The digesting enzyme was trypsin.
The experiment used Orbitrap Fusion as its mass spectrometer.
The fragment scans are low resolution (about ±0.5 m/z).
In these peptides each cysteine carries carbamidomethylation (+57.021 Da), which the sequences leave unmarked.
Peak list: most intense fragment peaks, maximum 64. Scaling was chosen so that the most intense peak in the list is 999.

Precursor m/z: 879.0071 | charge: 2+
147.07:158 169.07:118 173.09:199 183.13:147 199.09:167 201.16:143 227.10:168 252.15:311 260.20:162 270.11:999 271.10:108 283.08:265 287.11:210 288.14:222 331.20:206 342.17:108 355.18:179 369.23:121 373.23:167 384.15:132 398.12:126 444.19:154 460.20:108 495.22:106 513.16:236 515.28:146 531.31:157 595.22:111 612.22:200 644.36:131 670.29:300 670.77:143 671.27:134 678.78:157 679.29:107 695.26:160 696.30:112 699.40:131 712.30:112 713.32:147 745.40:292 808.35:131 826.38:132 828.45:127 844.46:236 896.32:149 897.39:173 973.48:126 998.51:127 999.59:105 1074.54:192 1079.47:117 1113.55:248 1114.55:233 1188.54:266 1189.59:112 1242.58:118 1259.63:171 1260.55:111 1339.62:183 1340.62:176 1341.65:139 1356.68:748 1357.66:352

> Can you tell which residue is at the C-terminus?
K = lysine.

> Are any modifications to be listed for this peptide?
No, none to report.

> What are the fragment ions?
ion	m/z
y1	147.07
a2	173.09
b2-H2O	183.13
b2	201.16
y2	260.20
b3-H2O	270.11
b3	288.14
y3-H2O	355.18
y3	373.23
y4	460.20
y5	531.31
y6	644.36
y13 2+	678.78
y7	745.40
y8	844.46
b9-NH3	896.32
y9	973.48
y10	1074.54
b11	1113.55
y11	1188.54
y11 M+1	1189.59
y12-NH3	1242.58
y12	1259.63
y12 M+1	1260.55
y13-NH3	1339.62
y13-NH3 M+1	1340.62
y13	1356.68
y13 M+1	1357.66

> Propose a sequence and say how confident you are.
LSSLPANTEVTLASLIK (confidence 99%)

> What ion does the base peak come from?
Peak at m/z 270.11, assigned b3-H2O: the first 3 residues (LSS), charge 1+ after loss of water.